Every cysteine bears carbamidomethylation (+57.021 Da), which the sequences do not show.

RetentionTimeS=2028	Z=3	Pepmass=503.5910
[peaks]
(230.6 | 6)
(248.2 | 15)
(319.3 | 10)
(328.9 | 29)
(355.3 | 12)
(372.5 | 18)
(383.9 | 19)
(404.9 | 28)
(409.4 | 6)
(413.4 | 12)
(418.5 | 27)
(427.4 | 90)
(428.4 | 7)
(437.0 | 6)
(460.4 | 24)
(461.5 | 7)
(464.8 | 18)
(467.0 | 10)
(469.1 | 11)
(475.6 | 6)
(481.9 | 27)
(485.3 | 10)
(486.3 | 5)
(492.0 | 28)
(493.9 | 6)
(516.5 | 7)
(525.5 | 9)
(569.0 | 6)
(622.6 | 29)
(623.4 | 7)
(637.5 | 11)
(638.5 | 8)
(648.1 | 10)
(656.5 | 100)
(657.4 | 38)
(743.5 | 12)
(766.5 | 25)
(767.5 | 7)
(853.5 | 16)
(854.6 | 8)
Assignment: VPSAPGQESPVPDTK (90%)
Precursor mass error: -0.4 ppm
Intensity explained: 79%
Backbone bonds with an ion: 6 of 14
From protein: Microtubule-associated protein 1A (Map1a, Q9QYR6)
Residues: 1781-1795
Organism: Mus musculus
Ions assigned: y2 = 248.2; b7++ = 319.3; y6++ = 328.9; b4 = 355.3; y7++ = 372.5; b8++ = 383.9; b9-H2O++ = 418.5; b9++ = 427.4; y8++ = 437.0; y4 = 460.4; y4 M+1 = 461.5; b10-H2O++ = 467.0; y9-H2O++ = 492.0; b11-H2O++ = 516.5; b11++ = 525.5; y11-H2O++ = 569.0; b13-H2O++ = 622.6; b7 = 637.5; y13-H2O++ = 648.1; y6 = 656.5; y6 M+1 = 657.4; y7 = 743.5; b8 = 766.5; b8 M+1 = 767.5; b9 = 853.5; b9 M+1 = 854.6

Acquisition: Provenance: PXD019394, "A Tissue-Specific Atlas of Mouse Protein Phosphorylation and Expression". Species sampled: Mus musculus. Recorded for this sample: run type: fraction series; material: brain; extract: whole proteome, in-gel tryptic digest; fraction: 1. Protease for the digest: trypsin. Instrument and fragmentation method: LTQ Orbitrap, CID. The fragment scans are low resolution (about ±0.5 m/z).